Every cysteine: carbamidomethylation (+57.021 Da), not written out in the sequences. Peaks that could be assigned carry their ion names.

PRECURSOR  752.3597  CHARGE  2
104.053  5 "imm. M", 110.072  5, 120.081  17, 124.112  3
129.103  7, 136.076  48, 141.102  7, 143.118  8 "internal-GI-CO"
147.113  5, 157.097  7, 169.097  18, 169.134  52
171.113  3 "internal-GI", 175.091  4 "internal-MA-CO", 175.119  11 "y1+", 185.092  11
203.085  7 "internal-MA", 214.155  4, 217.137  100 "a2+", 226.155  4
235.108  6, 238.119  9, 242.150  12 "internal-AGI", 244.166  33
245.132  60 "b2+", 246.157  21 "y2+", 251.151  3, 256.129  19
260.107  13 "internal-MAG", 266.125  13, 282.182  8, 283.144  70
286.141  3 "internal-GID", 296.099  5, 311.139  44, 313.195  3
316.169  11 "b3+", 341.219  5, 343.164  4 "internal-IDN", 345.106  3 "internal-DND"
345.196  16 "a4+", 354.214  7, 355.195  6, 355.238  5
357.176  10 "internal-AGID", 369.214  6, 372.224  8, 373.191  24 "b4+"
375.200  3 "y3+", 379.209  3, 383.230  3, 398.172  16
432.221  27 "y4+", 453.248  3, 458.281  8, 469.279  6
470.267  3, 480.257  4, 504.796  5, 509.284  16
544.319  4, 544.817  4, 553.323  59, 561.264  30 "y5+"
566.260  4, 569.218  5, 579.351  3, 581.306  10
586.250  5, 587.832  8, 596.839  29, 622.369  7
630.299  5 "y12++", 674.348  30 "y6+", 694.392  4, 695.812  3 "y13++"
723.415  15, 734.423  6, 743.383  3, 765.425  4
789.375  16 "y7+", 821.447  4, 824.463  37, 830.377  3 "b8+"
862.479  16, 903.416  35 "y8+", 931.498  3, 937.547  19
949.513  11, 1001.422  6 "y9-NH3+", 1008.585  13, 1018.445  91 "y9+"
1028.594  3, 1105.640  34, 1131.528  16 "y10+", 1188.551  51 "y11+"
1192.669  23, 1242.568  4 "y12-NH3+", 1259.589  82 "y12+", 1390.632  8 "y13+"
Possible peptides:
#1 IMAGIDNDIEGEAR, 0.99
Mods: none | Elemental formula: C61H102N18O24S | Calculated mass: 1502.7035 Da | Mass error: +0.9 ppm | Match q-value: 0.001 | Species: Photorhabdus laumondii | Measured neutral mass: 1502.705 Da | Residues the ladder does not order: none

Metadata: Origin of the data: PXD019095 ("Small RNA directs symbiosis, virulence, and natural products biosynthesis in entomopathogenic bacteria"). The biological source of the sample is Photorhabdus laumondii. Proteolytic enzyme: trypsin. Tandem mass spectra were obtained on Q Exactive.